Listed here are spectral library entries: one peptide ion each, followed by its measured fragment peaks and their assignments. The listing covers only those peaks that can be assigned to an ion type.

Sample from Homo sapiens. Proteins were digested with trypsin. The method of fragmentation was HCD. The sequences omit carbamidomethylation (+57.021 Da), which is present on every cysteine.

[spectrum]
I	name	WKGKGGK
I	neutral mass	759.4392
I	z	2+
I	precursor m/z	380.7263
                 #                 mz  RelativeIntensity              label
===========================================================================
                 1            129.102                291             y1-H2O
                 2            130.086                142             y1-NH3
                 3            147.113                161                 y1
                 4            159.091               1000              imm W
                 5            372.213                227            p-NH3++
                 6            446.272                214                 y5
                 7            557.339                 45             y6-NH3
                 8            574.367                842                 y6
Conf.: probable

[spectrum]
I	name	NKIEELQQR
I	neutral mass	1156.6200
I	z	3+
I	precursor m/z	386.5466
                 #                 mz  RelativeIntensity              label
===========================================================================
                 1            101.071                110              imm Q
                 2            102.055                233              imm E
                 3            158.092                105             y1-NH3
                 4            175.119                380                 y1
                 5            215.139                 67         int. IE-CO
                 6            226.118                112             b2-NH3
                 7            243.133                 80            int. IE
                 8            243.145                149                 b2
                 9            286.150                169             y2-NH3
                10            303.177                583                 y2
                11            338.217                 88             b3-H2O
                12            339.202                 61             b3-NH3
                13            356.229                125                 b3
                14            413.224                152             y3-H2O
                15            414.209                539             y3-NH3
                16            431.235               1000                 y3
                17            467.259                 71             b4-H2O
                18            485.272                131                 b4
                19            527.287                 99             y4-NH3
                20            544.318                181                 y4
                21            596.302                113             b5-H2O
                22            614.313                337                 b5
                23            673.360                 64                 y5
Conf.: confident

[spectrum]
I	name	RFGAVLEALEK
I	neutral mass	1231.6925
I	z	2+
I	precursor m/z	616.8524
                 #                 mz  RelativeIntensity              label
===========================================================================
                 1            102.055                178              imm E
                 2            120.081                418              imm F
                 3            129.102                778             y1-H2O
                 4            130.086                420             y1-NH3
                 5            147.113                789                 y1
                 6            258.145                615             y2-H2O
                 7            276.155                244                 y2
                 8            387.219                183               b7++
                 9            389.241                149                 y3
                10            422.737                122               b8++
                11            460.278                153                 y4
                12            531.308                122                 b5
                13            608.346                161            p-NH3++
                14            644.388                110                 b6
                15            773.436               1000                 b7
                16            844.467                506                 b8
                17            929.554                223                 a9
                18            957.550                396                 b9
                19           1058.603                102                a10
                20           1086.592                360                b10
Conf.: confident

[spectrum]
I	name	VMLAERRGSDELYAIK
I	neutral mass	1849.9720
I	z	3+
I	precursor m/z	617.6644
                 #                 mz  RelativeIntensity              label
===========================================================================
                 1            102.055                 23              imm E
                 2            129.102                360             y1-H2O
                 3            130.086                343             y1-NH3
                 4            136.076                194              imm Y
                 5            147.113                496                 y1
                 6            203.121                 77                 a2
                 7            231.117                 47                 b2
                 8            242.186                 22             y2-H2O
                 9            260.196                101                 y2
                10            331.233                 38                 y3
                11            558.285                254              b10++
                12            611.662                 28           p-H2O+++
                13            622.807                154              b11++
                14            654.358                 31              y11++
                15            654.858                 42          y11++ M+1
                16            679.349                242              b12++
                17            736.421                 31                 y6
                18            745.880                 27          y13-NH3++
                19            754.398                 32              y13++
                20            760.879                446              b13++
                21            796.398               1000              b14++
                22            802.428                 60          y14-NH3++
                23            810.930                 44              y14++
                24            852.939                341              b15++
                25            867.949                 26          y15-NH3++
Conf.: confident